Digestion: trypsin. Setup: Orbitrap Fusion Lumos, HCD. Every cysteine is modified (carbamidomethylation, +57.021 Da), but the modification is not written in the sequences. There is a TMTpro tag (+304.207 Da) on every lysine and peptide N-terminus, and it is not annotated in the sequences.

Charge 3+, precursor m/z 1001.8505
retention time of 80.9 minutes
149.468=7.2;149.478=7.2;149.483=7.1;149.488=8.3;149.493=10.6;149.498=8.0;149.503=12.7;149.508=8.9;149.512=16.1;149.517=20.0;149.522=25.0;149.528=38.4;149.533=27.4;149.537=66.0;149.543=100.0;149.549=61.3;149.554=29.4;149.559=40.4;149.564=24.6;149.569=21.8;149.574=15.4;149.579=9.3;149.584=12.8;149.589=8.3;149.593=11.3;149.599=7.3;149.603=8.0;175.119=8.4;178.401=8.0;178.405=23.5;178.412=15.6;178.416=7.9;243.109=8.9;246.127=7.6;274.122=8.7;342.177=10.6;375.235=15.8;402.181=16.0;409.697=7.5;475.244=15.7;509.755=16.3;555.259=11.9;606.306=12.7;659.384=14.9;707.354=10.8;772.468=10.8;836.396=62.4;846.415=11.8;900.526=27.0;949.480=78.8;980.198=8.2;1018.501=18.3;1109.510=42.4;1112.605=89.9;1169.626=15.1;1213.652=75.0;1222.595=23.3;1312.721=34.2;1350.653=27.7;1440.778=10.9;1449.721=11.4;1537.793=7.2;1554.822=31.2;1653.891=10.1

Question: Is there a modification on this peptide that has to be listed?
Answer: None.

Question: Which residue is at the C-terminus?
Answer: R, that is, arginine.

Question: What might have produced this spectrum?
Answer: GEDTEICLQVNQVTPDQLGNISLR (confident, 99%)

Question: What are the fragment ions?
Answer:
1112.605,y10
949.480,b6
1213.652,y11
836.396,b5
1109.510,b7
1312.721,y12
1554.822,y14
1350.653,b9
900.526,y8
1222.595,b8
402.181,CLQ internal
375.235,y3
659.384,y6
606.306,b3
1449.721,b10
1440.778,y13
707.354,b4
772.468,y7
342.177,QVN internal
1653.891,y15
243.109,NQ internal
274.122,IC internal
175.119,y1
246.127,IC-CO internal
1537.793,y14-NH3